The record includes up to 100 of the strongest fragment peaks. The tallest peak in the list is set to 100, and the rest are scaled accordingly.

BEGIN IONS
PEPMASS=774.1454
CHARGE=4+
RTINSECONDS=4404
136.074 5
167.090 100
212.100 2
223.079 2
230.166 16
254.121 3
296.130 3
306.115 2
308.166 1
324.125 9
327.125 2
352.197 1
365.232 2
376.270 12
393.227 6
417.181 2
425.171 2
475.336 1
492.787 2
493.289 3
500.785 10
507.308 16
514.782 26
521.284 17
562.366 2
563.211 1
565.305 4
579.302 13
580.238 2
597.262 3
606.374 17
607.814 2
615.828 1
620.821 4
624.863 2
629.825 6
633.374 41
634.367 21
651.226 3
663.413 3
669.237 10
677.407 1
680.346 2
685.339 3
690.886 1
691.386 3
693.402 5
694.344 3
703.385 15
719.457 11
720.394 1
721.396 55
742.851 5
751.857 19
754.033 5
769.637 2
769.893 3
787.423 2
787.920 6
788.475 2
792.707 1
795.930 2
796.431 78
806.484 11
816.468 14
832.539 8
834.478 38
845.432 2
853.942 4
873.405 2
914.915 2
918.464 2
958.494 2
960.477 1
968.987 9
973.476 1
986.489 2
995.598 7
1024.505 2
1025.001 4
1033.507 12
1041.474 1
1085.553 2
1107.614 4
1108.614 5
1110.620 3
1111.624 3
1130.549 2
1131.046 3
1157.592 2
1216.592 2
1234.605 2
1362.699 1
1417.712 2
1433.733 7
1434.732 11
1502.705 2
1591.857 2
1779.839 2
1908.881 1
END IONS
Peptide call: [TMT6plex]-YQLSIH[Carbamidomethyl]ETEDPNDNRYLLVMK[TMT6plex] [fairly confident]
Mods: a TMT 6/10/11-plex tag on the N-terminus, carbamidomethylation on H6 and a TMT 6/10/11-plex tag on K21
Backbone bonds with an ion: 18 of 20
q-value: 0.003
Source protein: Sodium/potassium-transporting ATPase subunit alpha-3 (Atp1a3, Q6PIC6)
Position in protein: 478-498
Ion assignments: 136.074 is Imm-Y, 212.100 is PN internal, 230.166 is intact tag, 296.130 is H[Carbamidomethyl]E-CO internal, 306.115 is H[Carbamidomethyl]E-H2O internal, 308.166 is IH[Carbamidomethyl] internal, 324.125 is H[Carbamidomethyl]E internal, 327.125 is DPN internal, 365.232 is a1, 376.270 is y1, 393.227 is b1, 425.171 is H[Carbamidomethyl]ET internal, 493.289 is a2, 507.308 is y2, 514.782 is b6^2+, 521.284 is b2, 579.302 is b7^2+, 597.262 is PNDNR internal, 606.374 is y3, 620.821 is b8-H2O^2+, 624.863 is y8-NH3^2+, 629.825 is b8^2+, 633.374 is y8^2+, 634.367 is b3, 685.339 is b9-H2O^2+, 690.886 is y9^2+, 693.402 is a4, 694.344 is b9^2+, 703.385 is b4-H2O, 719.457 is y4, 721.396 is b4, 742.851 is b10-H2O^2+, 751.857 is b10^2+, 754.033 is y16^3+, 769.637 is parent-H2O^4+, 769.893 is parent-NH3^4+, 787.423 is y11-H2O^2+, 787.920 is y11-NH3^2+, 796.431 is y11^2+, 806.484 is a5, 816.468 is b5-H2O, 832.539 is y5, 834.478 is b5, 845.432 is y12-NH3^2+, 853.942 is y12^2+, 914.915 is b13^2+, 918.464 is y13^2+, 960.477 is y14-NH3^2+, 968.987 is y14^2+, 995.598 is y6, 1024.505 is y15-H2O^2+, 1025.001 is y15-NH3^2+, 1033.507 is y15^2+, 1041.474 is b15-NH3^2+, 1130.549 is y16^2+, 1131.046 is y16^2+ isotope, 1157.592 is b7, 1502.705 is b10, 1591.857 is y11

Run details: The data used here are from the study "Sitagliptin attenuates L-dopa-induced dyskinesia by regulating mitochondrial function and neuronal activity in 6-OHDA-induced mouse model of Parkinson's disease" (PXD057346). The sample was obtained from Mus musculus. Sample details: run type: fraction series; material: striatum; mixed conditions: vehicle + L-dopa and sitagliptin + L-dopa; fraction: fraction 03. Proteins were digested with trypsin. The instrument in this experiment was Orbitrap Exploris 240; ions were fragmented by HCD.